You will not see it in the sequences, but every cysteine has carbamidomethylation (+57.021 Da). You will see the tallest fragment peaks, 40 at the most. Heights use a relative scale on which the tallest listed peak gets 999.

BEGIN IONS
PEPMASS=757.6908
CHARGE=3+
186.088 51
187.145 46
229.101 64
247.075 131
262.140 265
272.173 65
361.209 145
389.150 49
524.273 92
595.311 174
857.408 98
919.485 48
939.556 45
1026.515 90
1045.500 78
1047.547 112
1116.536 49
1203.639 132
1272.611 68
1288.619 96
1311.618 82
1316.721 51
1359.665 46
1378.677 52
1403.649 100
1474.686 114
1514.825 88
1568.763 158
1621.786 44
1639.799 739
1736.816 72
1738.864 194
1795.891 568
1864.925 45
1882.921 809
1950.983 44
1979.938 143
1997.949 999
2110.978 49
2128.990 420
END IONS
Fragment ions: 247.075 = int MD | 262.140 = y2 | 361.209 = y3 | 389.150 = b4 | 524.273 = y4 | 595.311 = y5 | 857.408 = y7 | 1311.618 = y11 | 1568.763 = y13 | 1621.786 = y14-H2O | 1639.799 = y14 | 1738.864 = y15 | 1795.891 = y16 | 1864.925 = y17-H2O | 1882.921 = y17 | 1979.938 = y18-H2O | 1997.949 = y18 | 2110.978 = y19-H2O | 2128.990 = y19
Rank 1: AAMDSGVATRPIEDFDAYVDK
Probability correct: 99%
Mods: none
Molecular formula: C98H151N25O35S
Matched intensity: 78%
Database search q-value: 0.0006

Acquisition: The sample was taken from Enterobacter cloacae. The sample: strain: ATCC 23355; material: cell lysate; extract: streptavidin enrichment of click-labelled proteins. The peptides result from digestion with trypsin. The spectra were recorded on Q Exactive Plus. Fragment m/z values are singly charged equivalents where a charge could be assigned, and as recorded otherwise.